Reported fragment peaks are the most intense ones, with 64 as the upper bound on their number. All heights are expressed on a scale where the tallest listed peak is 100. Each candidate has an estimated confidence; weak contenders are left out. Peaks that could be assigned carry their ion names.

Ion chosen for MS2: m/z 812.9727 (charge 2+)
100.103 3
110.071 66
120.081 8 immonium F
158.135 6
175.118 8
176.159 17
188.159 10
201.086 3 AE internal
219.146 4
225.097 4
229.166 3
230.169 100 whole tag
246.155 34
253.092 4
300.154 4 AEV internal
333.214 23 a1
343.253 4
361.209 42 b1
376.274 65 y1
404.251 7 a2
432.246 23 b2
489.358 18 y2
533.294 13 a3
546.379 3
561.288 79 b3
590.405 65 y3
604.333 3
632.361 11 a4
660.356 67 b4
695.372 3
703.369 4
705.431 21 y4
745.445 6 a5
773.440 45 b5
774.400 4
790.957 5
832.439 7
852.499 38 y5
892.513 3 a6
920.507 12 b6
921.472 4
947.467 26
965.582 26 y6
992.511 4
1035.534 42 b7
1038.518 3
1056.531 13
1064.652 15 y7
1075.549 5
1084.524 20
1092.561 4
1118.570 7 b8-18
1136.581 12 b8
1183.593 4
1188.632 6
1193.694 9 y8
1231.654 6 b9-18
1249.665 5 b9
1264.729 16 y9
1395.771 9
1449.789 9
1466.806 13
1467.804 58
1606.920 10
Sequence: [TMT6plex]-MAEVIFDTIK[TMT6plex] 99%
PTMs: a TMT 6/10/11-plex tag on the N-terminus and a TMT 6/10/11-plex tag on K10
Calculated monoisotopic mass: 1623.9312 Da
Bond coverage: 9 of 9
Protein: SGNH hydrolase-type esterase domain-containing protein (NEMVEDRAFT_v1g114326, A7SDI5)
Measured neutral mass: 1623.931 Da

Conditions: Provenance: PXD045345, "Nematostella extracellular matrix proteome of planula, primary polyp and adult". The biological material was derived from Nematostella vectensis. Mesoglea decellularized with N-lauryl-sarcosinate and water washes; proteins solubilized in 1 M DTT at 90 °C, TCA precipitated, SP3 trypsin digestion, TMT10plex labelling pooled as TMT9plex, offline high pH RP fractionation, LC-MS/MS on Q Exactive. Experimental condition: material: decellularized mesoglea (extracellular matrix). The protein sample was treated with trypsin for digestion. The spectra were recorded on Q Exactive.